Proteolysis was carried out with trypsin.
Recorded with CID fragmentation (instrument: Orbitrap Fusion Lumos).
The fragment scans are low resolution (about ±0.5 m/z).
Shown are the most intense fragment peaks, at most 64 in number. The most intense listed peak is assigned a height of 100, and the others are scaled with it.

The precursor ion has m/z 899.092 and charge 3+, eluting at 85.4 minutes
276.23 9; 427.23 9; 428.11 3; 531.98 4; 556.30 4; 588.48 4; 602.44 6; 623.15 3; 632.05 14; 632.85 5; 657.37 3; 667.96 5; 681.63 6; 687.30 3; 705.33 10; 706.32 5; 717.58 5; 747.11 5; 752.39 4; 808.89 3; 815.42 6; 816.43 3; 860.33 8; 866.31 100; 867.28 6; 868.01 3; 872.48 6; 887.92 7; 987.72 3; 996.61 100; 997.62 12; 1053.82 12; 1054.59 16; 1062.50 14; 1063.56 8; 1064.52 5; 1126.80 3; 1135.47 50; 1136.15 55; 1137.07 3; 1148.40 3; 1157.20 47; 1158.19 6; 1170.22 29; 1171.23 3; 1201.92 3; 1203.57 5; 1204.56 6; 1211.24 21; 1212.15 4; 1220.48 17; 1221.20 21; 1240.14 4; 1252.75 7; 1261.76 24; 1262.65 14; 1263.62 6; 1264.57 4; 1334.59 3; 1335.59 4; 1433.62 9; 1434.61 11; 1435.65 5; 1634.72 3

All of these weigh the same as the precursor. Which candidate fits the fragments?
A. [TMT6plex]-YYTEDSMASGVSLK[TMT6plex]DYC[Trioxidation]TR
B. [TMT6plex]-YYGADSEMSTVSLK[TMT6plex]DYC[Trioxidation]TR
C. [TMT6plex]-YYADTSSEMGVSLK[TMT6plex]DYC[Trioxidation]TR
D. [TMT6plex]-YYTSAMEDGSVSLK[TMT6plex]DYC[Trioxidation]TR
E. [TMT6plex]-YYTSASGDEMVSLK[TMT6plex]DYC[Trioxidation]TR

E = [TMT6plex]-YYTSASGDEMVSLK[TMT6plex]DYC[Trioxidation]TR.

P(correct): 85%
Peak assignments: y2 276.23, y3 427.23, y3 isotope 428.11, y6^2 531.98, b2 556.30, y7^2 588.48, b9^2 602.44, y8^2 632.05, b3 657.37, b10^2 667.96, y9^2 681.63, y5-H2O 687.30, y5 705.33, y5 isotope 706.32, b11^2 717.58, y10^2 747.11, b5 815.42, b5 isotope 816.43, b15^2 1053.82, y6 1062.50, y6 isotope 1063.56, b16^2 1135.47, b9 1203.57, y8 1262.65, y8 isotope 1263.62, b10 1334.59, b11 1433.62